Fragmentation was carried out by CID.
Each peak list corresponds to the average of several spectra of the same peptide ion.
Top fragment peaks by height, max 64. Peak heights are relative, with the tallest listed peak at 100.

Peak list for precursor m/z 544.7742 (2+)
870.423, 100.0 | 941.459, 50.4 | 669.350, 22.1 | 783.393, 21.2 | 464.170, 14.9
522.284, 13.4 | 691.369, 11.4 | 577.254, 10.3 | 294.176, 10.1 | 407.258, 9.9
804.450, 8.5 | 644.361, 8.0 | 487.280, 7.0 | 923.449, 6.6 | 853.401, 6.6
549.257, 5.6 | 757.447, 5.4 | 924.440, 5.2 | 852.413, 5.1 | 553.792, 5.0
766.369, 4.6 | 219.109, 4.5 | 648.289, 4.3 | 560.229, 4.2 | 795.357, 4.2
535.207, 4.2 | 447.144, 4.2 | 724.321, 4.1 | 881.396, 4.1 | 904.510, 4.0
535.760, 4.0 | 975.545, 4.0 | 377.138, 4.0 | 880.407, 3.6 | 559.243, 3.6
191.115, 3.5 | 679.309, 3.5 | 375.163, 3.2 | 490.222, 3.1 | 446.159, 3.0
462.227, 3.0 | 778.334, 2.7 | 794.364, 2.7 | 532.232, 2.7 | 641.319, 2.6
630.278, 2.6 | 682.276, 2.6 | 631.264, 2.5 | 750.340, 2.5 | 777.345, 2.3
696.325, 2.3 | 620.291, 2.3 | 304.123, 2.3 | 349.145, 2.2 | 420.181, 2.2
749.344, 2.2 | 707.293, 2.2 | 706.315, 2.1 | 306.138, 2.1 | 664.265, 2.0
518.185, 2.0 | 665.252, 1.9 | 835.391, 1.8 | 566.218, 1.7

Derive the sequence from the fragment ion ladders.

With a charge of 2+, the precursor at m/z 544.7742 amounts to 1087.534 Da as a neutral molecule.

y ladder as read from the C-terminus, with water plus a proton (19.018) as the base:
y2 294.176: +275.158 = a gap, perhaps F + K
y3 407.258: +113.082 = L/I
y4 522.284: +115.026 = D
y5 669.350: +147.066 = F
y6 783.393: +114.043 = N
y7 870.423: +87.030 = S
y8 941.459: +71.036 = A
Difference between MH+ and the last y ion: 147.08 = F

Start at 1.007 (a proton) and follow the b series from the N-terminus:
b2 219.109: +218.102 = a gap, perhaps A + F
b3 306.138: +87.029 = S
b4 420.181: +114.043 = N
b6 682.276: +262.095 = a gap, perhaps D + F, or M + M
b7 795.357: +113.081 = L/I
From the last b ion up to MH+ less water: 275.17 = a gap, perhaps F + K

That gives FASNFDL<gap 275.158>; these steps do not settle the rest. Any L could be I.

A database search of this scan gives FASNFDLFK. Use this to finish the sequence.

275.158 = FK (calculated 275.163)
Total: 1087.534 Da calculated, 1087.534 Da from the precursor.

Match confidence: 99%
Peaks accounted for:
  294.176 y2
  407.258 y3
  522.284 y4
  669.350 y5
  783.393 y6
  870.423 y7
  941.459 y8
  219.109 b2
  306.138 b3
  420.181 b4
  682.276 b6
  795.357 b7
  766.369 y6-NH3
  852.413 y7-H2O
  853.401 y7-NH3
  923.449 y8-H2O
  462.227 y8-H2O 2+
  664.265 b6-H2O
  665.252 b6-NH3
  777.345 b7-H2O
  778.334 b7-NH3
  191.115 a2
  535.760 p-H2O 2+
  349.145 int. SNF
  377.138 int. NFD
  464.170 int. SNFD
  490.222 int. NFDL
  924.440 y8-H2O iso1